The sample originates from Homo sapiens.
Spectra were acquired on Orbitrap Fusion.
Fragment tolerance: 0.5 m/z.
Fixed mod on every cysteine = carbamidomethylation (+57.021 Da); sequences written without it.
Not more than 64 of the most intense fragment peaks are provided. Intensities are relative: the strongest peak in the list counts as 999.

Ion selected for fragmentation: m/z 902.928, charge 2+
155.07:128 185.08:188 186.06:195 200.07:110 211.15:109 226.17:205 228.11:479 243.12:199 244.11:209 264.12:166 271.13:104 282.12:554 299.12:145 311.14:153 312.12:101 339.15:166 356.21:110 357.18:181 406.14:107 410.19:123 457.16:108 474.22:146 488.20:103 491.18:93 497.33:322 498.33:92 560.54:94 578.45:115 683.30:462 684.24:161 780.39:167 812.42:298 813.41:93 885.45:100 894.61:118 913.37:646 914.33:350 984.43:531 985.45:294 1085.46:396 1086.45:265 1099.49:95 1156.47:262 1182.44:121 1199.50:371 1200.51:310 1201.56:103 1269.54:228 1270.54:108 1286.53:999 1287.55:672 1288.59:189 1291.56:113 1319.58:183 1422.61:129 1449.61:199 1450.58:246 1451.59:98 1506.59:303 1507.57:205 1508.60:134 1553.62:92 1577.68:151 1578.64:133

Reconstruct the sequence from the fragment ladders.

The neutral mass is 1803.841 Da for the 2+ precursor at m/z 902.928.

y ladder, read from the C-terminal end, beginning with water plus a proton (19.018):
y ion 185.08: +166.06 = a gap (residues unknown)
y ion 282.12: +97.04 = P
y ion 410.19: +128.07 = K/Q
y ion 497.33: +87.14 = S
y ion 683.30: +185.97 = W
y ion 812.42: +129.12 = E
y ion 913.37: +100.95 = T
y ion 984.43: +71.06 = A
y ion 1085.46: +101.03 = T
y ion 1199.50: +114.04 = N
y ion 1286.53: +87.03 = S
y ion 1449.61: +163.08 = Y
y ion 1506.59: +56.98 = G
y ion 1577.68: +71.09 = A
Interval from the last y ion to the full peptide (MH+): 227.17 = a gap that could be A + R, or K/Q + V, or L/I + N

The b series is read from the N-terminus and starts from a proton (1.007):
b2 228.11: +227.10 = a gap that could be A + R, or K/Q + V, or L/I + N
b3 299.12: +71.01 = A
b4 356.21: +57.09 = G

Sequence with mass gaps: [227.10 Da]AGYSNTATEWS(K/Q)P[166.06 Da].

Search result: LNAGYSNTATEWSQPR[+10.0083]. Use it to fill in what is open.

The gap of 227.10 is LN, calculated 227.127.
The gap of 166.06 is R[+10.0083], calculated 166.109.
Total: 1803.842 Da calculated, 1803.841 Da from the precursor.

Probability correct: 0.99
Marked peaks: 185.08 -> y1+; 200.07 -> a2+; 211.15 -> b2-NH3+; 228.11 -> b2+; 264.12 -> y2-H2O+; 271.13 -> a3+; 282.12 -> y2+; 299.12 -> b3+; 339.15 -> b4-NH3+; 356.21 -> b4+; 410.19 -> y3+; 491.18 -> a5+; 497.33 -> y4+; 498.33 -> y4+ 13C; 683.30 -> y5+; 684.24 -> y5+ 13C; 812.42 -> y6+; 813.41 -> y6+ 13C; 913.37 -> y7+; 914.33 -> y7+ 13C; 984.43 -> y8+; 985.45 -> y8+ 13C; 1085.46 -> y9+; 1086.45 -> y9+ 13C; 1199.50 -> y10+; 1200.51 -> y10+ 13C; 1269.54 -> y11-NH3+; 1270.54 -> y11-NH3+ 13C; 1286.53 -> y11+; 1287.55 -> y11+ 13C; 1291.56 -> b12-NH3+; 1449.61 -> y12+; 1506.59 -> y13+; 1507.57 -> y13+ 13C; 1577.68 -> y14+; 1578.64 -> y14+ 13C